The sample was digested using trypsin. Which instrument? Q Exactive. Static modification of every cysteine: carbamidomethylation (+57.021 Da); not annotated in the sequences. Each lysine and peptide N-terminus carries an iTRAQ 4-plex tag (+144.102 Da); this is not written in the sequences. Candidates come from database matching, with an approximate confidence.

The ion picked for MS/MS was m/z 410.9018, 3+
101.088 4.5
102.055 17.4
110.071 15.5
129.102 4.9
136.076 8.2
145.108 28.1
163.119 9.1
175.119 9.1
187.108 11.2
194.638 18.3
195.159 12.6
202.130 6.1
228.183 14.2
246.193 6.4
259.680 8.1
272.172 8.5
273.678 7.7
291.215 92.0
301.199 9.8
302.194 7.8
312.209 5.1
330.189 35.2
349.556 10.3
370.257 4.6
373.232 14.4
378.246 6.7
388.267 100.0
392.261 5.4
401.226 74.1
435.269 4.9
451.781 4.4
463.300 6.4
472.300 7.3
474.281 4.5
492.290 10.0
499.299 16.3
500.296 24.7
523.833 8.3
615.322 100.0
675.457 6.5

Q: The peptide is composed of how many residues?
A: Its length is 9 residues.

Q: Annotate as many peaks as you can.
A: y1 = 291.215 | y2 = 388.267 | y2++ = 194.638 | b1 = 202.130 | b2 = 330.189 | b3 = 401.226 | b4 = 500.296 | b5 = 615.322 | y2-H2O = 370.257 | y3-H2O = 499.299 | a2 = 302.194 | a3 = 373.232 | a4 = 472.300 | immonium E = 102.055 | cleaved tag = 145.108

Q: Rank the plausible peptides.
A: GQAVDVEPK
Probability: 99%
Not ruled out: nothing close

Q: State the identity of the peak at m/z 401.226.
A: The identity of the m/z 401.226 peak is b3: the first 3 residues (GQA), charge 1+.

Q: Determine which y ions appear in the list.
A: y1 and y2.

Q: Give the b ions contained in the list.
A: b1, b2, b3, b4 and b5.

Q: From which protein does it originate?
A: Hexokinase-1 (Hk1, P17710), residues 60 to 68.